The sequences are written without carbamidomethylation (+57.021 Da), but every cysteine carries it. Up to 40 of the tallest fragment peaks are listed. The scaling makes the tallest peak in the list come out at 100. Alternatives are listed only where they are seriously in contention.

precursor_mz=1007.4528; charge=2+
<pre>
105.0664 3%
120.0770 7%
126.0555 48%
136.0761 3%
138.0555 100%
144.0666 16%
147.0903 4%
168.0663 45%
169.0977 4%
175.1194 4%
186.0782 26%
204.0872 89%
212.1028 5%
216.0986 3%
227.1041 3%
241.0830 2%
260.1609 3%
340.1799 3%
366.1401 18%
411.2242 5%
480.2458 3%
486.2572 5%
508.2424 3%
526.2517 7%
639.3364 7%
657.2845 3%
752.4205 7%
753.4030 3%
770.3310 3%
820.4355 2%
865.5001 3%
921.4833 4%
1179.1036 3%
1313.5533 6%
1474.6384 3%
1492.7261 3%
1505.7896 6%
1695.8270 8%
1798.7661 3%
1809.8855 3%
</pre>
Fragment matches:
* 260.16 = y2
* 486.26 = y4
* 1474.64 = y12
* 216.10 = b2
Call: SQPNLDTCAFHEQPELQ
Match probability: 45%
Alternatives: none

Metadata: Organism: Homo sapiens. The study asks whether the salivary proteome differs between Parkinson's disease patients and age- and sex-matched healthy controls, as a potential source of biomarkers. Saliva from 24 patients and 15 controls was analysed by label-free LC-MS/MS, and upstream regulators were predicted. Recorded for this sample: material: saliva. Enzymatic digestion was performed using trypsin. Tandem mass spectra were obtained on Q Exactive.